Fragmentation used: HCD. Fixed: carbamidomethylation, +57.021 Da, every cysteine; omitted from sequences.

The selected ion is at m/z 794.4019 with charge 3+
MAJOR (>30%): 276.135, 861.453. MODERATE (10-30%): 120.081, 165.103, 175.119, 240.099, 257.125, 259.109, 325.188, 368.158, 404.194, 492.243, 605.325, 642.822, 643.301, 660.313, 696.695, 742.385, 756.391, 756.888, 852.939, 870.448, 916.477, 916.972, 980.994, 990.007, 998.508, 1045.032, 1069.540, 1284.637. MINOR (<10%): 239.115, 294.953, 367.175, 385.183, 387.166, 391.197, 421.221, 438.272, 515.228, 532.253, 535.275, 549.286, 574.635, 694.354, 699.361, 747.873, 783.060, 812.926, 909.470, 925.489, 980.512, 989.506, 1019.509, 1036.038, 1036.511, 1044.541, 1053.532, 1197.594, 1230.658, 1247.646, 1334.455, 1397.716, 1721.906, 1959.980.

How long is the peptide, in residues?
Residue count: 20.

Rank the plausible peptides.
FQQQQPLNLSQAQQHITTDR, probability 0.99

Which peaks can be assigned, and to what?
175.12 y1, 391.20 y3, 492.24 y4, 605.33 y5, 742.39 y6, 998.51 y8, 1069.54 y9, 535.28 y9^2, 1197.59 y10, 1284.64 y11, 642.82 y11^2, 1397.72 y12, 699.36 y12^2, 756.39 y13^2, 812.93 y14^2, 1721.91 y15, 861.45 y15^2, 925.49 y16^2, 989.51 y17^2, 1053.53 y18^2, 276.14 b2, 404.19 b3, 532.25 b4, 660.31 b5, 870.45 b7, 747.87 y13-NH3^2, 852.94 y15-NH3^2, 916.48 y16-H2O^2, 916.97 y16-NH3^2, 1959.98 y17-H2O, 980.51 y17-H2O^2, 980.99 y17-NH3^2, 1044.54 y18-H2O^2, 1045.03 y18-NH3^2, 259.11 b2-NH3, 387.17 b3-NH3, 515.23 b4-NH3, 257.13 internal QQ, 325.19 internal PLN, 385.18 internal QQQ, 438.27 internal PLNL, 120.08 Imm-F, 756.89 y13^2 iso1

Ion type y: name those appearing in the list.
y1, y3, y4, y5, y6, y8, y9, y10, y11, y12, y13, y14, y15, y16, y17 and y18.

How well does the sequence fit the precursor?
The calculated m/z equals 794.4034; accordingly, the error equals -1.9 ppm.

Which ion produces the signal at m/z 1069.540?
Identity of m/z 1069.540: y9 - the last 9 residues (AQQHITTDR), charge 1+.

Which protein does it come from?
Homeodomain-interacting protein kinase 2 (HIPK2, Q9H2X6), residues 1032 to 1051.